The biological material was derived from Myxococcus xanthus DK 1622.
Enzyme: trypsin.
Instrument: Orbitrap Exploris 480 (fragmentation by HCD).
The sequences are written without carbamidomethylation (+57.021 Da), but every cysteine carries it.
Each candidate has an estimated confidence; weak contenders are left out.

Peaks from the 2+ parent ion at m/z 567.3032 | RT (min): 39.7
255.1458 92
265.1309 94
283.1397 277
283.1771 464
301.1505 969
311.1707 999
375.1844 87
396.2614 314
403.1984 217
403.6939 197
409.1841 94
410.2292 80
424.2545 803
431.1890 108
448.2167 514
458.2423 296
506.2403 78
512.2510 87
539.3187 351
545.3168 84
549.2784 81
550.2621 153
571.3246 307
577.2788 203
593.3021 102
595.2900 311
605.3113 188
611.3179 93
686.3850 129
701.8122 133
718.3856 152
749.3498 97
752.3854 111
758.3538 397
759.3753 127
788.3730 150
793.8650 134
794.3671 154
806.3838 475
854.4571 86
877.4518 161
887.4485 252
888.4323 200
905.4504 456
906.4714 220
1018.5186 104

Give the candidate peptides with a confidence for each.
NSVFFPGGVLP, 99%

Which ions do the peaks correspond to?
- b3-H2O, 283.1397
- b3, 301.1505
- internal-PGGV, 311.1707
- internal-PGGVL, 424.2545
- b4-NH3, 431.1890
- b4, 448.2167
- y6, 539.3187
- b5-H2O, 577.2788
- b5, 595.2900
- y7, 686.3850
- b8-H2O, 788.3730
- b8, 806.3838
- a9, 877.4518
- b9-H2O, 887.4485
- b9-NH3, 888.4323
- b9, 905.4504